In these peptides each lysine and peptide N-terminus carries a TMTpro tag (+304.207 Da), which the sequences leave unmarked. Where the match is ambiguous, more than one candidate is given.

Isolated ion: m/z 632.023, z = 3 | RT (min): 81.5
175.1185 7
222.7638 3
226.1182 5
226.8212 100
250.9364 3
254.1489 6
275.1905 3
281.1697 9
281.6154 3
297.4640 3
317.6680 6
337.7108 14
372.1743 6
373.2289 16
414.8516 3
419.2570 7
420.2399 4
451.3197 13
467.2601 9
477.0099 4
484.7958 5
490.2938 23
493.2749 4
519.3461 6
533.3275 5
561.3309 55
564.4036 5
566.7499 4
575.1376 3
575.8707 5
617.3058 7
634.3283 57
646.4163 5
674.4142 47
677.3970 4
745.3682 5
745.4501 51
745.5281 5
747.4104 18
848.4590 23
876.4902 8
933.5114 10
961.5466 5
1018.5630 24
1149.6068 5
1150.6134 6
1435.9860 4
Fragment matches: 175.1185 y(1) +R, 634.3283 y(5), 317.6680 y(5) 2+, 747.4104 y(6) +L, 848.4590 y(7) +T, 961.5466 y(8) +L, 1018.5630 y(9) +G, 1149.6068 y(10) +M, 419.2570 b(1) +N, 490.2938 b(2) +A, 561.3309 b(3) +A, 674.4142 b(4) +L, 745.4501 b(5) +A, 876.4902 b(6) +M, 933.5114 b(7) +G, 617.3058 y(5)-NH3, 646.4163 a(4), 226.1182 int PQ, 1150.6134 y(10) 13C
Ranked matches:
1. NAALAMGLTLPQAYR (very high)
PTMs: only the fixed ones | Calculated monoisotopic mass: 1893.0467 Da | Explained intensity: 59% | Observed mass: 1893.047 Da | Residues whose order the peaks leave open: P11-Y14

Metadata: The proteins were cleaved with trypsin. Acquisition instrument: Orbitrap Fusion Lumos.